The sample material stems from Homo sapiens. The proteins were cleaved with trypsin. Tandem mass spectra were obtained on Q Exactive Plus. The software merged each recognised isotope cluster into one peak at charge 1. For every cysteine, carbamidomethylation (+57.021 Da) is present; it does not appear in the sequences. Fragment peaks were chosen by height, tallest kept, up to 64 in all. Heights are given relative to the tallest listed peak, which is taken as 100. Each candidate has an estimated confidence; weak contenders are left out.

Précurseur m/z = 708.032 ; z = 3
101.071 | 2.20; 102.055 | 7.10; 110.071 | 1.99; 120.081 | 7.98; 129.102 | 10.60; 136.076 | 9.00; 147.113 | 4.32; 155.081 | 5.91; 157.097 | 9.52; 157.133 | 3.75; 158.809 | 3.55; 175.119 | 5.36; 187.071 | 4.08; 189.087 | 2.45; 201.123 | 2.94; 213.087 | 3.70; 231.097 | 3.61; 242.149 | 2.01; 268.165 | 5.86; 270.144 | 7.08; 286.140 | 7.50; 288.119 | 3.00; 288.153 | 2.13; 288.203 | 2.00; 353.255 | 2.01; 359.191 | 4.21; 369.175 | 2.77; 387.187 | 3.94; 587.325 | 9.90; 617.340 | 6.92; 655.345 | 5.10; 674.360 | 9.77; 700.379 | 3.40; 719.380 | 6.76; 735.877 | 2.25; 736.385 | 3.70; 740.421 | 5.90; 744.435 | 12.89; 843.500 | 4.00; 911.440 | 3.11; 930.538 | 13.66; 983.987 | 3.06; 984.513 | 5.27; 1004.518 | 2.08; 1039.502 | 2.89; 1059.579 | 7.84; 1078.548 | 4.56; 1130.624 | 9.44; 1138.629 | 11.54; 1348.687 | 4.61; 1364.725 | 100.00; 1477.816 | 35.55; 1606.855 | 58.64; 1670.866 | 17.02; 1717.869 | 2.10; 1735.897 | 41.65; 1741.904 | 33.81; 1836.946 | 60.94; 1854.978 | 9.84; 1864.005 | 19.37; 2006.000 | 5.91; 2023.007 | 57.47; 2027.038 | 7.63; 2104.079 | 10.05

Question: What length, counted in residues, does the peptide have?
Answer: Length: 20 residues.

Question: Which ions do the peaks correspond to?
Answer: y1+ +R = 175.12; y11+ = 1138.63; y13+ +PE = 1364.73; y14+ +L = 1477.82; y15+ +E = 1606.86; y16+ +E = 1735.90; y17+ +T = 1836.95; y19+ +GE = 2023.01; b2+ +VG = 157.10; b3+ +E = 286.14; b4+ +T = 387.19; y13-NH3++ = 674.36; y19-NH3+ = 2006.00; b4-H2O+ = 369.18; a2+ = 129.10; a4+ = 359.19; internal PG = 155.08; internal GE = 187.07; internal ET-H2O = 213.09; internal ET = 231.10; internal GET = 288.12; imm. E = 102.06

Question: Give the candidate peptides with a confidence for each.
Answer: VGETEELPEIRVDAASPGPR [0.99]